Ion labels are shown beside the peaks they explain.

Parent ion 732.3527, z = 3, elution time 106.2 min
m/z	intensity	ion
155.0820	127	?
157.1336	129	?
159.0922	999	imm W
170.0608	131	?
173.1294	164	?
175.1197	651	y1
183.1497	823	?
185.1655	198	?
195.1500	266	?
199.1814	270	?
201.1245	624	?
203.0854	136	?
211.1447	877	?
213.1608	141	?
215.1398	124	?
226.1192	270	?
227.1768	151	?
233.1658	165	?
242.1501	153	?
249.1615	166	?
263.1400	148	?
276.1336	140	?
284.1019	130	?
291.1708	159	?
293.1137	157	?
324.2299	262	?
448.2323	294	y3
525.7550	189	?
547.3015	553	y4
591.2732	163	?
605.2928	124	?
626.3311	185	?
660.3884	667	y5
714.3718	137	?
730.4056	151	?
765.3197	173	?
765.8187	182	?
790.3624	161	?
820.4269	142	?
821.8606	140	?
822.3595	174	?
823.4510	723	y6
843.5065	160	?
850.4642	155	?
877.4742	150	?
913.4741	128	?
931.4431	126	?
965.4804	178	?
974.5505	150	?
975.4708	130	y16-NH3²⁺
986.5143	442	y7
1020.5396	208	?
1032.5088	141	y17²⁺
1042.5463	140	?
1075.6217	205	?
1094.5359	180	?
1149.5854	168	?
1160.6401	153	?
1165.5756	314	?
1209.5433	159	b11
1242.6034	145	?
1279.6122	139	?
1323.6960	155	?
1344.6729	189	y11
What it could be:
* MPQIEHN[Deamidated]GPGFYYLVSWR, probability 80%
Observed mass: 2194.036 Da

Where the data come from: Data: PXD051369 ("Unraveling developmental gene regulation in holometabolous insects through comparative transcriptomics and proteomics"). Sample from Bombyx mori. The sample: material: whole animal; time: pupa, day 3 post-pupation; stage: pupa. Proteins were proteolysed with trypsin. Fragmentation: HCD; instrument: Orbitrap Exploris 480.